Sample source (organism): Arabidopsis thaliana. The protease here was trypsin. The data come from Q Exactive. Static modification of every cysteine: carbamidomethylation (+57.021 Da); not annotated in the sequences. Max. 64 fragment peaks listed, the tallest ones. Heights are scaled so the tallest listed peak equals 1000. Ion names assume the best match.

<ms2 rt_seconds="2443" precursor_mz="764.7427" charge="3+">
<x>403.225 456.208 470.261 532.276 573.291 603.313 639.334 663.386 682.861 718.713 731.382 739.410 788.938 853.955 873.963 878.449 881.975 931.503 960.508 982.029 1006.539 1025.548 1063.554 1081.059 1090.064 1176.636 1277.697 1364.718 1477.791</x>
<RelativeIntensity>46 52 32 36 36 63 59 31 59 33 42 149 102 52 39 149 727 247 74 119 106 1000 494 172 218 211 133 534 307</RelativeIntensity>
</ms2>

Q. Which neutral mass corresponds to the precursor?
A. The neutral mass is 2291.206 Da, from (m/z − 1.00728) × 3.

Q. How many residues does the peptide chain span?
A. Peptide length = 21 residues.

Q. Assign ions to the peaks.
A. y3 at 403.225, y4 at 532.276, y5 at 603.313, y11^2 at 639.334, y12^2 at 682.861, y6 at 731.382, y13^2 at 739.410, y14^2 at 788.938, y7 at 878.449, y16^2 at 881.975, y17^2 at 931.503, y18^2 at 982.029, y8 at 1006.539, y19^2 at 1025.548, y9 at 1063.554, y20-18^2 at 1081.059, y20^2 at 1090.064, y10 at 1176.636, y11 at 1277.697, y12 at 1364.718, y13 at 1477.791

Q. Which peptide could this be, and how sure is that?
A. IESTVGEVLSTIGKFQAEQQK, confident, 99%